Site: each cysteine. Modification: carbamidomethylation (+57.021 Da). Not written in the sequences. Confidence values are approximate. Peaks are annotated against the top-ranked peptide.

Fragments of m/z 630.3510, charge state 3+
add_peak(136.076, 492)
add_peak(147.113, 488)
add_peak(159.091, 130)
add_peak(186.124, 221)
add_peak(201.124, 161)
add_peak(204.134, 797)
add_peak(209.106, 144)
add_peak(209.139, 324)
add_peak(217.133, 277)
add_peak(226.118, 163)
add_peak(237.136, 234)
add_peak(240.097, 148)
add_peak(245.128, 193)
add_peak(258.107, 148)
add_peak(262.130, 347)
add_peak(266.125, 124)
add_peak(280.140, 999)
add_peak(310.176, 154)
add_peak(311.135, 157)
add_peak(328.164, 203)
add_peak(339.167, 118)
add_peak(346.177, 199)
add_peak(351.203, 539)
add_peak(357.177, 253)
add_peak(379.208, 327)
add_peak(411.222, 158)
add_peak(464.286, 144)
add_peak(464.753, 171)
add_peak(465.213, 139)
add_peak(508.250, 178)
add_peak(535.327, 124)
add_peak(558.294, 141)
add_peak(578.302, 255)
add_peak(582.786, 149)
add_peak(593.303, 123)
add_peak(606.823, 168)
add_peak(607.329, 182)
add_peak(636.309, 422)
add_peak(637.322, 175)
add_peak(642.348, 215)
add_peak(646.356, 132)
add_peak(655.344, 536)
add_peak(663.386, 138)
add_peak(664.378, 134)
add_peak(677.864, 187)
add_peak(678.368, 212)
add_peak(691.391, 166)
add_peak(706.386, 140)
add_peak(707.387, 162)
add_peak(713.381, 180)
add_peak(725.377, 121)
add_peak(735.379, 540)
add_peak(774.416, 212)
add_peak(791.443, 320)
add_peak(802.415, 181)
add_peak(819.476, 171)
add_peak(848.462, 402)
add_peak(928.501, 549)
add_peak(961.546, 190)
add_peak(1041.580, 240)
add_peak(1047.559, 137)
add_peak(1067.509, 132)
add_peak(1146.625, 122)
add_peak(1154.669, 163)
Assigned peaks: 147.113 [y1 +K] | 204.134 [y2 +G] | 351.203 [y3 +F] | 464.286 [y4 +L] | 535.327 [y5 +A] | 663.386 [y6 +Q] | 791.443 [y7 +Q] | 928.501 [y8 +H] | 464.753 [y8²⁺] | 1041.580 [y9 +L] | 1154.669 [y10 +L] | 280.140 [b3 +AAH] | 379.208 [b4 +V] | 508.250 [b5 +E] | 636.309 [b6 +Q] | 735.379 [b7 +V] | 848.462 [b8 +L] | 961.546 [b9 +L] | 677.864 [b12²⁺ +HQQ] | 713.381 [b13²⁺ +A] | 186.124 [y2-H2O] | 646.356 [y6-NH3] | 774.416 [y7-NH3] | 262.130 [b3-H2O] | 707.387 [a7] | 209.139 [HV-CO internal] | 237.136 [HV internal] | 240.097 [EQ-H2O internal] | 258.107 [EQ internal] | 266.125 [HQ internal] | 328.164 [QQA internal] | 339.167 [VEQ-H2O internal] | 357.177 [VEQ internal] | 678.368 [b12²⁺+i]
ID: AAHVEQVLLHQQALFGK (0.99)
Calculated mass: 1888.0319 Da; Precursor mass error: -0.4 ppm; Bond coverage: 14 of 16; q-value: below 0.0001; Observed mass: 1888.031 Da

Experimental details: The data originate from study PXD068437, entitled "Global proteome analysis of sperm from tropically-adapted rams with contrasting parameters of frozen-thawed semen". Taxon: Ovis aries. Sample details: strain: hair sheep. The protease here was trypsin. Instrument: Q Exactive Plus.